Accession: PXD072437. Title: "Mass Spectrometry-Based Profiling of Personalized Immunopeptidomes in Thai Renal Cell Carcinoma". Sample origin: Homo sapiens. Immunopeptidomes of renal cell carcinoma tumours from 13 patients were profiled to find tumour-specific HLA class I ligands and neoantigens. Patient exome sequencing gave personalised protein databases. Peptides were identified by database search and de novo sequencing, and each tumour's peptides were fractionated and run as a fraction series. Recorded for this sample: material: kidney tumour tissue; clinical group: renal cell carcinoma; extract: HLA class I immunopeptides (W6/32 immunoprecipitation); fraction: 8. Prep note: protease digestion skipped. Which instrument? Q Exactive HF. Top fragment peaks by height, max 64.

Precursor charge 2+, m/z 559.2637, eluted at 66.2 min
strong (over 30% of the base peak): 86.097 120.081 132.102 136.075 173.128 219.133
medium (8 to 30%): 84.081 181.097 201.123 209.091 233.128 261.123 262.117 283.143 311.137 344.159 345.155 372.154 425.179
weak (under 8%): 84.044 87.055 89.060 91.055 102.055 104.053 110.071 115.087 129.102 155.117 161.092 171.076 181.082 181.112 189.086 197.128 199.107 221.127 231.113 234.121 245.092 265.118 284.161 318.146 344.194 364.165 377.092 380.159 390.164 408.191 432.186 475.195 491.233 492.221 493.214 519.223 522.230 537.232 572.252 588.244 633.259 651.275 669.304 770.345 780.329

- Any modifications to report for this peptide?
  No, nothing to report.

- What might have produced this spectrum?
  {"EPYFNFTSI": "99%"}

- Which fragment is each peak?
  [(136.08, "imm(Y)"), (86.10, "imm(L/I)"), (132.10, "y1"), (120.08, "imm(F)"), (219.13, "y2"), (209.09, "b2-H2O"), (262.12, "internal-FN"), (283.14, "internal-YF-CO"), (425.18, "internal-YFN"), (233.13, "internal-PY-CO"), (261.12, "internal-PY"), (201.12, "y2-H2O"), (311.14, "internal-YF"), (372.15, "b3-H2O"), (408.19, "internal-PYF"), (189.09, "internal-TS"), (84.04, "imm(E-H2O)"), (234.12, "internal-FN-CO"), (87.06, "imm(N)"), (780.33, "b6-H2O"), (522.23, "internal-PYFN"), (651.28, "b5"), (161.09, "internal-TS-CO"), (633.26, "b5-H2O"), (519.22, "b4-H2O"), (199.11, "a2"), (171.08, "internal-TS-H2O"), (102.06, "a1"), (572.25, "internal-YFNF"), (537.23, "b4"), (669.30, "internal-PYFNF"), (770.35, "internal-PYFNFT"), (390.16, "b3")]

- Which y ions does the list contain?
  y1 and y2.